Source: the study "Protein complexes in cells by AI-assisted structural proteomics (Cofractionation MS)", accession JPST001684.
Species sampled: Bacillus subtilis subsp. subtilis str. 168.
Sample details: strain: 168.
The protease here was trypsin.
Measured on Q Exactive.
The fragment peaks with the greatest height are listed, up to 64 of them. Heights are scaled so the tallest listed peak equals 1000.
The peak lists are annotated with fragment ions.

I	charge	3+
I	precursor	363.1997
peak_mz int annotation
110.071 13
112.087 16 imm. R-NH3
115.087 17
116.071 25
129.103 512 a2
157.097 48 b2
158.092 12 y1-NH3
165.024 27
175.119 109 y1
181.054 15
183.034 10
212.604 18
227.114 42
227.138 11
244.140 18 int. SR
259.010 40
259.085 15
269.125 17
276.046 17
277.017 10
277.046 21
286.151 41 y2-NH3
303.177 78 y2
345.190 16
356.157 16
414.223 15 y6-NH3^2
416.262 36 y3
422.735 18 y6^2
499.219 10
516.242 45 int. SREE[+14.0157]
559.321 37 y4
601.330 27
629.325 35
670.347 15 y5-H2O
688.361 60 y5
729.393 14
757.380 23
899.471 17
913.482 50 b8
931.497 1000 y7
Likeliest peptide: GVSREE[+14.0157]IQR [85%] or GVSRE[+14.0157]EIQR [5%]
Localization is not certain.
Mods: methylation on E6
Theoretical neutral mass: 1086.5782 Da
Error: -0.8 ppm
Share of listed intensity explained: 82%
Bond coverage: 7 of 8
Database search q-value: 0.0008
Observed mass: 1086.577 Da
Order taken from the database: G1-V2